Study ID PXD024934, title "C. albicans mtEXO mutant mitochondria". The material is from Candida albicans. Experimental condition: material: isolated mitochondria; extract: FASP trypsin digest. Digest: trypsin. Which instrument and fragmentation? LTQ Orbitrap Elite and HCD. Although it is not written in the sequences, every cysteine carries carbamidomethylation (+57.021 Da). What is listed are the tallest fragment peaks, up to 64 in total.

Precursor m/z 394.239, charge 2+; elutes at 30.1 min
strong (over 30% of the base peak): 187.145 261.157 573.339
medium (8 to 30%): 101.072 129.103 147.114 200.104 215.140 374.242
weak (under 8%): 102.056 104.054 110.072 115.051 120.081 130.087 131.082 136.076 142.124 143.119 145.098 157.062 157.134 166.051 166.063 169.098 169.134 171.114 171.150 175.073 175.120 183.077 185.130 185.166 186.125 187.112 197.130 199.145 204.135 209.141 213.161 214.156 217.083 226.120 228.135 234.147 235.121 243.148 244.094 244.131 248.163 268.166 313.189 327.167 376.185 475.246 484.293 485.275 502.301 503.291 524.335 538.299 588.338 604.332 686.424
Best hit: TLAQIGGK
Confidence: near certain, 99%
Modifications: none; Calculated monoisotopic mass: 786.4600 Da; Matched intensity: 79%; Bonds covered: 7 of 7; Precursor neutral mass: 786.463 Da
Matched peaks:
| m/z | ion |
|---|---|
| 187.145 | a2 |
| 573.339 | y6 |
| 261.157 | y3 |
| 374.242 | y4 |
| 200.104 | internal-AQ |
| 129.103 | y1-H2O |
| 101.072 | imm(Q) |
| 215.140 | b2 |
| 147.114 | y1 |
| 204.135 | y2 |
| 157.134 | internal-LA-CO |
| 143.119 | internal-IG-CO |
| 130.087 | y1-NH3 |
| 485.275 | y5-NH3 |
| 686.424 | y7 |
| 502.301 | y5 |
| 313.189 | internal-LAQ |
| 185.130 | internal-LA |
| 115.051 | internal-GG |
| 186.125 | y2-H2O |
| 187.112 | y2-NH3 |
| 197.130 | b2-H2O |
| 243.148 | y3-H2O |
| 244.131 | y3-NH3 |
| 268.166 | b3-H2O |
| 171.114 | internal-IG |
| 228.135 | internal-IGG |